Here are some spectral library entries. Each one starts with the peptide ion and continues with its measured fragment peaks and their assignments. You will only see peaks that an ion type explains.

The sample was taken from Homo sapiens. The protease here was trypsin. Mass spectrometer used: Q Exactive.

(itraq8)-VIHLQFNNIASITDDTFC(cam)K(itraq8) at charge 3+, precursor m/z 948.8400
101.072	128	Imm-Q
110.071	999	Imm-H
305.209	313	tag ion
327.713	279	b3++
404.276	496	b1
434.288	80	y1-NH3
448.284	376	b5++
451.316	782	y1
517.361	493	b2
521.817	72	b6++
578.843	231	b7++
611.345	95	y2
635.865	753	b8++
636.361	777	b8++ 13C
654.419	275	b3
727.918	75	b10++
758.410	85	y3
767.505	136	b4
1190.555	96	y7
Match confidence: secure